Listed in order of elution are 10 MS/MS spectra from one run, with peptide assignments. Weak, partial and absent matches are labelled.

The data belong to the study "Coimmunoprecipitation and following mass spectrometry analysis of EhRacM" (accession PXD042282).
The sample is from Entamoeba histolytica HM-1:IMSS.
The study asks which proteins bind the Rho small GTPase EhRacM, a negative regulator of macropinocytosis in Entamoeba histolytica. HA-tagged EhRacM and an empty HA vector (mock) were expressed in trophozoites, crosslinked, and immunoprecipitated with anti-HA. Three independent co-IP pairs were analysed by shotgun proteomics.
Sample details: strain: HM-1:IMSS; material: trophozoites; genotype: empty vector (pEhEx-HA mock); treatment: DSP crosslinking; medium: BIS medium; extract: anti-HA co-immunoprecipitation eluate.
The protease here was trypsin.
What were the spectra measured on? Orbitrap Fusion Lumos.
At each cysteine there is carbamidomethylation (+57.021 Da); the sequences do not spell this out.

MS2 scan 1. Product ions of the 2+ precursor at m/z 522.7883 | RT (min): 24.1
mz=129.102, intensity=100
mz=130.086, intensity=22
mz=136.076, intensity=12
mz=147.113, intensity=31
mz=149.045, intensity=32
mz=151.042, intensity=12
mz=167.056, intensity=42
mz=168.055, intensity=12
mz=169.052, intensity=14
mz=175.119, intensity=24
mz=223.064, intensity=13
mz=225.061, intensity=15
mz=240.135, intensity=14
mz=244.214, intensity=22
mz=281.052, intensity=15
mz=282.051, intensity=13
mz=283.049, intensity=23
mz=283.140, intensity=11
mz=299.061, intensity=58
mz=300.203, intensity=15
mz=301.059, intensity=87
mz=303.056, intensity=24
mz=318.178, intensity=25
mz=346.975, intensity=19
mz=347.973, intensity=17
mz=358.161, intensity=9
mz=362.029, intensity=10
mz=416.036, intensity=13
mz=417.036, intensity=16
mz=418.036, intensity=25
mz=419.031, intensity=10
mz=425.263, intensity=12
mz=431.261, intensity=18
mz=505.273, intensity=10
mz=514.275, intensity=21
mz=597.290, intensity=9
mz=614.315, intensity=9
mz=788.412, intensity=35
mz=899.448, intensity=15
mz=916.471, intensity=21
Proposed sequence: KQEDIIGNK (prob. 90%)
Annotated peaks: 129.102 -> y1-H2O, 788.412 -> y7, 147.113 -> y1, 318.178 -> y3, 130.086 -> y1-NH3, 514.275 -> parent-NH3++, 916.471 -> y8, 431.261 -> y4, 899.448 -> y8-NH3, 240.135 -> b2-NH3, 358.161 -> int(EDI), 597.290 -> b5-NH3, 614.315 -> b5

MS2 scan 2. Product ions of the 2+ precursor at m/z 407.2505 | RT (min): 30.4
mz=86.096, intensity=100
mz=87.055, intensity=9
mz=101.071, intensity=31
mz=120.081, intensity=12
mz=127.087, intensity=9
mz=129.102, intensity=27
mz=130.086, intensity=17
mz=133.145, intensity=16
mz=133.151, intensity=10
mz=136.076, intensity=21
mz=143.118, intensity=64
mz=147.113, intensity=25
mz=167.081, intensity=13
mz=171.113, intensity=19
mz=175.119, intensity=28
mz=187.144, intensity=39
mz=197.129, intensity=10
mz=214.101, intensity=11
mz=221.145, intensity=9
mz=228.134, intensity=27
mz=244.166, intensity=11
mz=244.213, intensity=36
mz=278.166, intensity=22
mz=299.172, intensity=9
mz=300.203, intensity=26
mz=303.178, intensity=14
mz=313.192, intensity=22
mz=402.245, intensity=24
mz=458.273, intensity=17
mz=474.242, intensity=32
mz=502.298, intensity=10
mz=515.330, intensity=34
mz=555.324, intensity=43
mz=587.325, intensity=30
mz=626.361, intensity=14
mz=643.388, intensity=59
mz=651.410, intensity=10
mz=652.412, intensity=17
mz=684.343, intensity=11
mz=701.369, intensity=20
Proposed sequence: AVQIVQR (prob. 90%)
Annotated peaks: 86.096 -> immonium L/I, 143.118 -> a2, 643.388 -> y5, 515.330 -> y4, 101.071 -> immonium Q, 175.119 -> y1, 402.245 -> y3, 171.113 -> b2, 626.361 -> y5-NH3, 303.178 -> y2, 299.172 -> b3

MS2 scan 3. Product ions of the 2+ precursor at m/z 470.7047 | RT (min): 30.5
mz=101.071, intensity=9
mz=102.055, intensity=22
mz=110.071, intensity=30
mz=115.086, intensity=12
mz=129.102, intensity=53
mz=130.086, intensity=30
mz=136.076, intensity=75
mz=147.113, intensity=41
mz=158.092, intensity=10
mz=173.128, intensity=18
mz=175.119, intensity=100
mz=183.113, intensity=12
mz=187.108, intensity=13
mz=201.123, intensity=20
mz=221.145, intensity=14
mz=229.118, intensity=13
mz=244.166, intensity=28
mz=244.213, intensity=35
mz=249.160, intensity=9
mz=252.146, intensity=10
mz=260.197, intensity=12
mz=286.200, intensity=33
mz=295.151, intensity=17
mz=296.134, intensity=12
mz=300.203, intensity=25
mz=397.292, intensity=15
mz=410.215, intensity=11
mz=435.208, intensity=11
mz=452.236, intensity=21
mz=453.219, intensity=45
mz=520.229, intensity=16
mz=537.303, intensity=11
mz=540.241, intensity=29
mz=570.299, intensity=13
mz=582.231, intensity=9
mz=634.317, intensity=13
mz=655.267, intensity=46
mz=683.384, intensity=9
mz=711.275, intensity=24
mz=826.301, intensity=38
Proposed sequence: GDIDSYDR (prob. 75%)
Annotated peaks: 175.119 -> y1, 136.076 -> immonium Y, 655.267 -> y5, 540.241 -> y4, 158.092 -> y1-NH3

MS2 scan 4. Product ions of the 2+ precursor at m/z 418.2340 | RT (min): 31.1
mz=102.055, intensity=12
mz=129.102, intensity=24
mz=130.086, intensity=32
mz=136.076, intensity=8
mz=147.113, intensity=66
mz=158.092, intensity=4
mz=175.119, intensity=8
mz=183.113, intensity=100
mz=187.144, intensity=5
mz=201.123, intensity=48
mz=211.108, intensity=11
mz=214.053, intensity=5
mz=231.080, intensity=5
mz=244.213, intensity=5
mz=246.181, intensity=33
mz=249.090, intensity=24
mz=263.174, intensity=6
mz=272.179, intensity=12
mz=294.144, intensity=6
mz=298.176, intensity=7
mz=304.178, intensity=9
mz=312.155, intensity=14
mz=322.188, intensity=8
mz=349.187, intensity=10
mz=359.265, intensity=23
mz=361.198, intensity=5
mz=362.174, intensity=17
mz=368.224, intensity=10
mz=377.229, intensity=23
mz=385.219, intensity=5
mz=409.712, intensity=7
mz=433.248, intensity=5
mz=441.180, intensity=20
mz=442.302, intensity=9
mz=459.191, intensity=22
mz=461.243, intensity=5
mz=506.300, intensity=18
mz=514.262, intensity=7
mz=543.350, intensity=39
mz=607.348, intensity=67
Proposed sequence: EVTM[+15.9949]IVK (prob. 98%)
Annotated peaks: 607.348 -> y5, 147.113 -> y1, 201.123 -> a2, 543.350 -> y5-CH4SO, 246.181 -> y2, 130.086 -> y1-NH3, 129.102 -> y1-H2O, 249.090 -> int(TM[+15.9949]), 359.265 -> y3, 459.191 -> b4-H2O, 506.300 -> y4, 362.174 -> int(TM[+15.9949]I), 312.155 -> b3-H2O, 272.179 -> y5-CH4SO++, 102.055 -> a1, 211.108 -> b2-H2O, 304.178 -> y5++, 442.302 -> y4-CH4SO, 461.243 -> int(VTM[+15.9949]I), 231.080 -> int(TM[+15.9949]-H2O)

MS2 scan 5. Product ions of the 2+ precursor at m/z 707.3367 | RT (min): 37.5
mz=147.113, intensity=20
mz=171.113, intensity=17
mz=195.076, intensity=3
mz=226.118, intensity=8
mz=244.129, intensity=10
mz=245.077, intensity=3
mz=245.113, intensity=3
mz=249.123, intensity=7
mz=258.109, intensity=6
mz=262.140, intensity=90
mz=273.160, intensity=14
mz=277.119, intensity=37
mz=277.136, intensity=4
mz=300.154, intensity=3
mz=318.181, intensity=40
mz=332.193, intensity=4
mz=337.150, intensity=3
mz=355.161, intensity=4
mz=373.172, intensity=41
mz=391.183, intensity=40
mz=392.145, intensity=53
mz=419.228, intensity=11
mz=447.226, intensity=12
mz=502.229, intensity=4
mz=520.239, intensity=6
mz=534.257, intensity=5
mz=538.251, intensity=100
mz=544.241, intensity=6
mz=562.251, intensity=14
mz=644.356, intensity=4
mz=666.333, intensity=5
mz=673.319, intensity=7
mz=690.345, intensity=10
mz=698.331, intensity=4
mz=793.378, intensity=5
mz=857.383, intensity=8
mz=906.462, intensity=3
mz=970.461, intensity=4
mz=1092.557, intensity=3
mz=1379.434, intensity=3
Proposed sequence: QESVIM[+15.9949]NTYGQK (prob. 40%)
Annotated peaks: 147.113 -> y1, 857.383 -> y7, 258.109 -> b2, 332.193 -> y3, 698.331 -> parent-H2O++, 970.461 -> y8

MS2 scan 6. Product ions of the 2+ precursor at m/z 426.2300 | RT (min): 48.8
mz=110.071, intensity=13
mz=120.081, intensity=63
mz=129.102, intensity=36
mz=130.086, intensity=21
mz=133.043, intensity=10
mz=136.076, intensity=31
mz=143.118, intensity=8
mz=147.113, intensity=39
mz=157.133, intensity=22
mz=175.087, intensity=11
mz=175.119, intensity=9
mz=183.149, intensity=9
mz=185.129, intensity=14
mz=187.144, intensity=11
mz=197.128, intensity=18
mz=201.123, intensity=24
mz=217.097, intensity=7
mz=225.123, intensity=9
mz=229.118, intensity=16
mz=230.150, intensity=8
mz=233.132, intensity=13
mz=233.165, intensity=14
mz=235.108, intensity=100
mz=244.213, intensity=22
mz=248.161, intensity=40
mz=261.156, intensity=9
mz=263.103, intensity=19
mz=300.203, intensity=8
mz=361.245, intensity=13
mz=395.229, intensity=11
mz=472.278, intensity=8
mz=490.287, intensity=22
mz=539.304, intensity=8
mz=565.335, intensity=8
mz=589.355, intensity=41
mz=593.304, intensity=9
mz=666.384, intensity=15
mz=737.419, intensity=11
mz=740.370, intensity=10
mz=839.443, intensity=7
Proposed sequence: DFVEITK (prob. 95%)
Annotated peaks: 235.108 -> a2, 120.081 -> immonium F, 589.355 -> y5, 248.161 -> y2, 147.113 -> y1, 129.102 -> y1-H2O, 201.123 -> int(VE-CO), 490.287 -> y4, 130.086 -> y1-NH3, 263.103 -> b2, 229.118 -> int(VE), 361.245 -> y3, 230.150 -> y2-H2O, 472.278 -> y4-H2O

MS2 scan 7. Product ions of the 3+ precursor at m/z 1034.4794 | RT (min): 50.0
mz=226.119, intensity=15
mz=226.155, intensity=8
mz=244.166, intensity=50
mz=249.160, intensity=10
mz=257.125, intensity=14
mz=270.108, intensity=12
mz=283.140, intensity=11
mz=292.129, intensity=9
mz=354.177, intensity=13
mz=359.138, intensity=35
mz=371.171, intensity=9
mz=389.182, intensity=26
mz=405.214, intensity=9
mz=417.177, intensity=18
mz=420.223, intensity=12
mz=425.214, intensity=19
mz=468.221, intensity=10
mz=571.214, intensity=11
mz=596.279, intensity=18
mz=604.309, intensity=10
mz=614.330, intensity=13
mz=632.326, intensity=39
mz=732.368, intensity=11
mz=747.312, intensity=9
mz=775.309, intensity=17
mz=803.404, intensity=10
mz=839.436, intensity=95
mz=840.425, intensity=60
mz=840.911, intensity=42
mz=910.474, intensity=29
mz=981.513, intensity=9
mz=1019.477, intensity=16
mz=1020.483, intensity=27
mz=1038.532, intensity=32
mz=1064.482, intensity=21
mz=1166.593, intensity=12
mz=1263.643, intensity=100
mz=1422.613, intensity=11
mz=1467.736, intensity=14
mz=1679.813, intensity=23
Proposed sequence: unidentified
Part of the spectrum fits: LYQQAGAAGGM[+15.9949]PGGM[+15.9949]PNGFPGAGAAPQGNAQPK [z=3] - 244.166 -> y2, 405.214 -> b3, 604.309 -> b5, 614.330 -> y6, 732.368 -> b7, 803.404 -> b8, 839.436 -> y8, 910.474 -> y9, 981.513 -> y10, 1038.532 -> y11, 1064.482 -> b11, 1166.593 -> y13, 1263.643 -> y14, 1422.613 -> b15, 1467.736 -> y16

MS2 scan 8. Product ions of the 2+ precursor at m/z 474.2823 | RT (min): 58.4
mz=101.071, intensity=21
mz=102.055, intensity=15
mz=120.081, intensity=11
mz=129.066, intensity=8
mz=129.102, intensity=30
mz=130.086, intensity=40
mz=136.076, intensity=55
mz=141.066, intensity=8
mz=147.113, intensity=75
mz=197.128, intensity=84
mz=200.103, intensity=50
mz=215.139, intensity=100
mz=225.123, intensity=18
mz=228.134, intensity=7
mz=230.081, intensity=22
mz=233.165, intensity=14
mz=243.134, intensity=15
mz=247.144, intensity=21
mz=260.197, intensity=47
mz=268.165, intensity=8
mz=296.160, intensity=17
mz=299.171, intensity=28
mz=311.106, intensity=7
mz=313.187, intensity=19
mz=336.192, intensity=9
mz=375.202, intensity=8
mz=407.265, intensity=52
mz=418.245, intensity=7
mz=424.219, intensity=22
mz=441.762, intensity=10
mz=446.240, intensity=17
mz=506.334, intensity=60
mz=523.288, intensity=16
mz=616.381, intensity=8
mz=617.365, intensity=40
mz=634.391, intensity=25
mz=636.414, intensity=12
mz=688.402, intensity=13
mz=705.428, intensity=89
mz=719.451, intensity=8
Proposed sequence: ELAQVFIK (prob. 99%)
Annotated peaks: 215.139 -> a2, 705.428 -> y6, 147.113 -> y1, 506.334 -> y4, 407.265 -> y3, 200.103 -> int(AQ), 260.197 -> y2, 130.086 -> y1-NH3, 617.365 -> y5-NH3, 129.102 -> y1-H2O, 299.171 -> int(AQV), 634.391 -> y5, 424.219 -> b4-H2O, 101.071 -> immonium Q, 247.144 -> int(VF), 313.187 -> int(LAQ), 225.123 -> b2-H2O, 296.160 -> b3-H2O, 446.240 -> int(AQVF), 523.288 -> b5-H2O, 243.134 -> b2, 102.055 -> a1, 688.402 -> y6-NH3, 120.081 -> immonium F, 375.202 -> int(QVF), 228.134 -> int(QV)

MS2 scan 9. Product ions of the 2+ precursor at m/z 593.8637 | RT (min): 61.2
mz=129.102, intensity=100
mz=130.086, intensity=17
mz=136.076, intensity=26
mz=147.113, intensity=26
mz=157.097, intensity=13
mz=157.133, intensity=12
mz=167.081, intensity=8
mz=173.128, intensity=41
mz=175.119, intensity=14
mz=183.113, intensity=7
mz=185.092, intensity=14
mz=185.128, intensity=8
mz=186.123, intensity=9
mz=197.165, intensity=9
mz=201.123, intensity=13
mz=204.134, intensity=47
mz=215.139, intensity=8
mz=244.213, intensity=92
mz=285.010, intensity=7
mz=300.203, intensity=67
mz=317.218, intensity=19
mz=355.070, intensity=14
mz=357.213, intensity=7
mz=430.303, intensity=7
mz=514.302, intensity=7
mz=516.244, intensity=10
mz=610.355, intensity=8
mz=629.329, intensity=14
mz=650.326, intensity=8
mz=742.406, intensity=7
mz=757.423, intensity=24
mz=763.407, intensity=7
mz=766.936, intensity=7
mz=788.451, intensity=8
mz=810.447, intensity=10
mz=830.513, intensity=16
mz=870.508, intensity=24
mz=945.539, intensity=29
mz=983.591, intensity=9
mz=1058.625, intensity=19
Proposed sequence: KLTKINIDNK (prob. 60%)
Annotated peaks: 129.102 -> y1-H2O, 945.539 -> y8, 147.113 -> y1, 1058.625 -> y9, 130.086 -> y1-NH3

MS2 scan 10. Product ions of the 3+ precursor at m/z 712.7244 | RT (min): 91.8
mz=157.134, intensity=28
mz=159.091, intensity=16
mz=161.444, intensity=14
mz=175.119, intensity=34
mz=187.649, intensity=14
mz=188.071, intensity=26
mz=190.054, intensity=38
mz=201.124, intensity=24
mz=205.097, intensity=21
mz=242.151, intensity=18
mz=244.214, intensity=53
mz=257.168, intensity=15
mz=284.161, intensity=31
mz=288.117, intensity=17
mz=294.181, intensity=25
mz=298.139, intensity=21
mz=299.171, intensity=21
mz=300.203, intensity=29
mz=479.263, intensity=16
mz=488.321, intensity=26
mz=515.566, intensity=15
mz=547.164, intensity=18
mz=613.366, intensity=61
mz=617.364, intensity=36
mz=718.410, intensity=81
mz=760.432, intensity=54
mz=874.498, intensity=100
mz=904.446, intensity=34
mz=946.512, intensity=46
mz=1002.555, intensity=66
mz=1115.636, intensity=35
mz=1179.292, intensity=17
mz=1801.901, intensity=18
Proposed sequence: VDTFTLSGTVIQGVTEVLTR (prob. 90%)
Annotated peaks: 874.498 -> y8, 718.410 -> y6, 1002.555 -> y9, 617.364 -> y5, 1115.636 -> y10, 904.446 -> b9-H2O, 175.119 -> y1, 488.321 -> y4, 201.124 -> int(LS), 298.139 -> b3-H2O, 299.171 -> int(IQG), 242.151 -> int(IQ)